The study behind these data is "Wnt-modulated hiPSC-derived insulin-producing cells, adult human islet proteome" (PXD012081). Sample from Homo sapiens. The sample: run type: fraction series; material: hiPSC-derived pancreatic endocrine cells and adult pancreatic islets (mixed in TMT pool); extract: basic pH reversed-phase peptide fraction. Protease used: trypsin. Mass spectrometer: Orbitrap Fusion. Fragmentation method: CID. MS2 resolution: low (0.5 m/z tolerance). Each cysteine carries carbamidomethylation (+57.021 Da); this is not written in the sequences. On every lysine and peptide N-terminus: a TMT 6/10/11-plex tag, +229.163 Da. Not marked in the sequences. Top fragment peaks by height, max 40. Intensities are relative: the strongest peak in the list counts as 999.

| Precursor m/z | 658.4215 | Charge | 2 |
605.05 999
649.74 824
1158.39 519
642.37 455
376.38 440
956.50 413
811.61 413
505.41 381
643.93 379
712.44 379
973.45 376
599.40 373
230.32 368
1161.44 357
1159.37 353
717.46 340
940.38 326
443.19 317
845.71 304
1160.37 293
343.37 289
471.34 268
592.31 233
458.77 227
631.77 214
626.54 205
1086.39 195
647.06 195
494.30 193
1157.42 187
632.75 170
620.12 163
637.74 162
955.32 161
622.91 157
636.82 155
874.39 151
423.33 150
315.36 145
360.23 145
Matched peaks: 376.38 y1+ +K, 505.41 y2+ +E, 717.46 y4+ +LV, 845.71 y5+ +Q, 423.33 y5++, 973.45 y6+ +Q, 343.37 b1+ +L, 471.34 b2+ +Q, 599.40 b3+ +Q, 712.44 b4+ +L, 811.61 b5+ +V, 940.38 b6+ +E, 315.36 a1+, 443.19 a2+, 649.74 precursor-H2O++
Likeliest peptide: LQQLVEK
Estimated confidence: 0.98
Next best: none found
Chemical formula: C54[13C]8H108N12[15N]2O16
Theoretical neutral mass: 1314.8277 Da
Share of listed intensity explained: 43%
Protein match: Sal-like protein 2 (SALL2, Q9Y467)
Location: 592-598
Protein's organism: Homo sapiens
Stretches of unproven order: none